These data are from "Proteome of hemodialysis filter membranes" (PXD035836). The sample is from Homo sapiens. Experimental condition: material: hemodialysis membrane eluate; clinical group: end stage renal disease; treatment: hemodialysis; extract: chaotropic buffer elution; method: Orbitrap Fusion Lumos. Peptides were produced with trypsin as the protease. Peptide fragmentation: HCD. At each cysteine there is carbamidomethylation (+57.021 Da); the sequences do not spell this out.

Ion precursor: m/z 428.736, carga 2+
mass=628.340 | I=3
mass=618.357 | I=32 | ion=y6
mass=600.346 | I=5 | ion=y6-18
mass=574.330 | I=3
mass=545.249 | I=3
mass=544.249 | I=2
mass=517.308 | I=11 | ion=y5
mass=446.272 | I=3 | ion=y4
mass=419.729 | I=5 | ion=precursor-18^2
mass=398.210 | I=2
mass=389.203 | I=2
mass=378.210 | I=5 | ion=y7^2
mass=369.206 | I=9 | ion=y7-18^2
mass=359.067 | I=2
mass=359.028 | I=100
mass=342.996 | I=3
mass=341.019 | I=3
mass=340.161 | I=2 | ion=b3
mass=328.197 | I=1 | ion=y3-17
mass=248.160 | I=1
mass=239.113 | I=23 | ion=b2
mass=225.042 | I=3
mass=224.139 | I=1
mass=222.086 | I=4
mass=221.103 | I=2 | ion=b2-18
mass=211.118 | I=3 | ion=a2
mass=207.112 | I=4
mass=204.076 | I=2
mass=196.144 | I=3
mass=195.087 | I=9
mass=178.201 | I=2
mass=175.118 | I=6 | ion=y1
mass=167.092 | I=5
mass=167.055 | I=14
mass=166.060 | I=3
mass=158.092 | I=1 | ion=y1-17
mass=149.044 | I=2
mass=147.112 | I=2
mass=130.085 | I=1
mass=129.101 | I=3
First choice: THTATGIR
Conf.: 99%
Modifications: none; Chemical formula: C35H61N13O12; Monoisotopic mass: 855.4563 Da; Explained intensity: 37%; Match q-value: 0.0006; Source protein: Integrin alpha-M (ITGAM, P11215); Location: 225-232; Organism: Homo sapiens; Measured neutral mass: 855.457 Da; Order taken from the database: T5-I7